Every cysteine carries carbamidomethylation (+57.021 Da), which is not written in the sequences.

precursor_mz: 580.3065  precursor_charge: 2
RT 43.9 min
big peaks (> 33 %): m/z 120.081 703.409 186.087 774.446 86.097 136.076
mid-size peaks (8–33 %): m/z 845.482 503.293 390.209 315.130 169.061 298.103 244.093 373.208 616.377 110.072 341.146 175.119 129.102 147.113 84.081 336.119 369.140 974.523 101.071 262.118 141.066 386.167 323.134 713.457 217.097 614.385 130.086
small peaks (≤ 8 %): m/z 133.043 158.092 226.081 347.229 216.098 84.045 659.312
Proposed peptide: ANEAASLISQR
Chance of being right: 99%
Modifications: none
Molecular formula: C47H82N16O18
Theoretical neutral mass: 1158.5993 Da
Precursor mass error: -0.7 ppm
Share of listed intensity explained: 59%
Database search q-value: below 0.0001
Organism: Dicentrarchus labrax
Neutral mass: 1158.598 Da
Residues the ladder does not order: A1-N2, S9-Q10
Fragment annotation: E-H2O immonium = 84.045 | L/I immonium = 86.097 | Q immonium = 101.071 | a2 = 158.092 | b2-NH3 = 169.061 | y1 = 175.119 | b2 = 186.087 | internal-SQ = 216.098 | internal-NE-H2O = 226.081 | internal-NE = 244.093 | b3-NH3 = 298.103 | b3 = 315.130 | b4-NH3 = 369.140 | b4 = 386.167 | y3 = 390.209 | y4 = 503.293 | y5 = 616.377 | y6 = 703.409 | y7 = 774.446 | y8 = 845.482 | y9 = 974.523

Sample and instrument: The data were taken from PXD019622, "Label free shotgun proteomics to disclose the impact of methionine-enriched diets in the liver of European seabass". The sample was sourced from Dicentrarchus labrax. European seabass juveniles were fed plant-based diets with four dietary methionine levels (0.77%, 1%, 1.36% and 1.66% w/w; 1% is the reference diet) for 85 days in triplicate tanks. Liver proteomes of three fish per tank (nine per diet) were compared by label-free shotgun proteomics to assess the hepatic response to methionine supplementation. Recorded for this sample: material: liver; time: 85 days of feeding. For digestion, trypsin was used. MS instrument: Q Exactive.